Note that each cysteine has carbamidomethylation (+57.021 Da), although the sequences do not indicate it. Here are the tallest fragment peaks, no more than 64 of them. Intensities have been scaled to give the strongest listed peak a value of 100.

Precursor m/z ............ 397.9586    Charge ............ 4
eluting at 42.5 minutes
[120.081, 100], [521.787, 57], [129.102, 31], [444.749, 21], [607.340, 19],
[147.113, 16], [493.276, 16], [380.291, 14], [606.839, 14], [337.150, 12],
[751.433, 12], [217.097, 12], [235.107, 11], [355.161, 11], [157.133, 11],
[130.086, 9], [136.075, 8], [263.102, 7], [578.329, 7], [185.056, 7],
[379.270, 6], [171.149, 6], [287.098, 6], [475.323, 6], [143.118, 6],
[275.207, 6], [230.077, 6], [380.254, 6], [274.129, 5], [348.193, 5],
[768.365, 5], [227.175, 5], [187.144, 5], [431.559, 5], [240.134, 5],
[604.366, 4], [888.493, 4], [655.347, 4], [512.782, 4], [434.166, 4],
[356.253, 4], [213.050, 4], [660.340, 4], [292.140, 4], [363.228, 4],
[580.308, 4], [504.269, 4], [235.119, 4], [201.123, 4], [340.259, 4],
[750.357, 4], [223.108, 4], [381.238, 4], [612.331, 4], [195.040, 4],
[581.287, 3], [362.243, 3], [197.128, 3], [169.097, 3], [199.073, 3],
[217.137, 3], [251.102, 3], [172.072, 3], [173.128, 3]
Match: FDNGLGPHFESLKK (prob. 0.99)
Mods: none
Share of listed intensity explained: 66%
Bonds covered: 11 of 13
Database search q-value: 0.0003
Protein's organism: Candida albicans
Order not shown by the fragments: F1-D2, S11-L12
Peaks accounted for:
imm. F: 120.081
y9 2+: 521.787
y1-H2O: 129.102
y7 2+: 444.749
y11 2+ iso1: 607.340
y1: 147.113
y8 2+: 493.276
y11 2+: 606.839
y6: 751.433
a2: 235.107
y1-NH3: 130.086
b2: 263.102
y10 2+: 578.329
internal DNG: 287.098
y4: 475.323
y2: 275.207
internal DN: 230.077
y9 3+: 348.193
y5: 604.366
y7: 888.493
y12-NH3 2+: 655.347
y9-H2O 2+: 512.782
b4: 434.166
internal GPH: 292.140
internal PH: 235.119
internal SL: 201.123
internal NG: 172.072
internal SL-CO: 173.128

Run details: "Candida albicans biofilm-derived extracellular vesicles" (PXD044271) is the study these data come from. The sample was sourced from Candida albicans. Biofilm EVs (20 µg protein) lysed in SDS with sonication, TCA precipitated, SP3 bead cleanup, DTT/IAA, Trypsin/Lys-C digestion; nanoLC (PepMap C18) coupled to Q Exactive, data-dependent MS/MS, Mascot search against Swiss-Prot Fungi. Conditions of this sample: strain: SC5314; material: biofilm-derived extracellular vesicles; medium: RPMI 1640 with HEPES; time: 48 h biofilm growth. The sample was digested using trypsin. Instrument for these spectra: Q Exactive HF.